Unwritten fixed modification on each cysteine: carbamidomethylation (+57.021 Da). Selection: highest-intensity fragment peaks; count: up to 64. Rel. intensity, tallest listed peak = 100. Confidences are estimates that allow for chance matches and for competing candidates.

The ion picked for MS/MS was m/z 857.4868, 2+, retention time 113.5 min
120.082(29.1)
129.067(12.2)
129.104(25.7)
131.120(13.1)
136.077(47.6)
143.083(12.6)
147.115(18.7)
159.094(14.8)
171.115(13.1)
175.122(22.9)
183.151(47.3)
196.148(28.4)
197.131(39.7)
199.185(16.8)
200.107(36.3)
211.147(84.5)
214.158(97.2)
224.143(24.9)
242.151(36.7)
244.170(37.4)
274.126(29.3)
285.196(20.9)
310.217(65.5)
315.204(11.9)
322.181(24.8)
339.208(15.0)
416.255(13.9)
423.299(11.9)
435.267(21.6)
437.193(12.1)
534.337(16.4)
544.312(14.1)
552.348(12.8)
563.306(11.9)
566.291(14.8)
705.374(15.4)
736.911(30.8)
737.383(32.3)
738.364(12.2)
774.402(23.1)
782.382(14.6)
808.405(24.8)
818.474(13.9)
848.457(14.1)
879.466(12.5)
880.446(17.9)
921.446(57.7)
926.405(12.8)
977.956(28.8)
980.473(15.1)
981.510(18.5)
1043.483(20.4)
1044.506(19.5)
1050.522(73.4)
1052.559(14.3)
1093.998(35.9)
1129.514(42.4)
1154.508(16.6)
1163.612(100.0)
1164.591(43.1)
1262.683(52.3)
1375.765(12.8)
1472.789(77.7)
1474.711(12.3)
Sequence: QLPLVIEFTEQTAPK (prob. 99%)
Chemical formula: C79H128N18O24
Precursor mass error: +14.1 ppm
Backbone bonds with an ion: 11 of 14
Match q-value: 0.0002
Organism: Homo sapiens
Measured neutral mass: 1712.959 Da
Stretches of unproven order: Q1-L2, E7-F8, T9-E10
Peak assignments:
147.115	y1
244.170	y2
315.204	y3
416.255	y4
544.312	y5
774.402	y7
1050.522	y9
1163.612	y10
1262.683	y11
1375.765	y12
1472.789	y13
736.911	y13^2+
242.151	b2
339.208	b3
129.104	y1-H2O
224.143	b2-H2O
322.181	b3-NH3
435.267	b4-NH3
534.337	b5-NH3
214.158	a2
848.457	parent-H2O^2+
183.151	internal LP-CO
211.147	internal LP
310.217	internal PLV
423.299	internal LPLV
552.348	internal PLVIE
120.082	imm F

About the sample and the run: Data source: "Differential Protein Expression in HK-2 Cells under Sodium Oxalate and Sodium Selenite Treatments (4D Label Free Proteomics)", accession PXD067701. This one is from Homo sapiens. Sample conditions: strain: HK-2; material: cells; treatment: sodium oxalate. The proteins had been digested by trypsin. The spectra come from Q Exactive, and fragmentation was by HCD.